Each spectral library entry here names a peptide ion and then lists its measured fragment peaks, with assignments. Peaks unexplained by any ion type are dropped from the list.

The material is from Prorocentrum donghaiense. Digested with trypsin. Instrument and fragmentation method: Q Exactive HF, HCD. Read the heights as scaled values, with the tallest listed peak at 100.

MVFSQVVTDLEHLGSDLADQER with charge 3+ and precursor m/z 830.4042
```
203.121,100 a2
120.081,61 F immonium
231.116,54 b2
990.446,44 y9
432.218,22 y3
1103.532,22 y10
104.053,21 M immonium
101.071,17 Q immonium
1240.589,16 y11
216.098,16 internal-SQ
731.368,14 y6
175.118,14 y1
363.164,11 internal-FSQ
110.071,10 H immonium
315.166,10 internal-SQV
378.185,9 b3
235.107,9 internal-FS
462.233,9 internal-VFSQ
143.118,9 internal-LG-CO
207.113,8 internal-FS-CO
345.154,7 internal-FSQ-H2O
1369.623,7 y12
618.279,6 y5
899.429,6 y16++
933.429,6 y8
1698.781,6 y15
547.246,6 y4
201.123,6 internal-VT
171.112,6 internal-LG
228.133,5 internal-QV
243.133,5 internal-LE
200.138,4 internal-QV-CO
251.148,4 internal-HL
102.055,4 E immonium
380.193,4 internal-LEH
297.154,2 internal-SQV-H2O
1597.731,2 y14
183.113,2 internal-VT-H2O
215.138,2 internal-LE-CO
```
Probability correct: 99%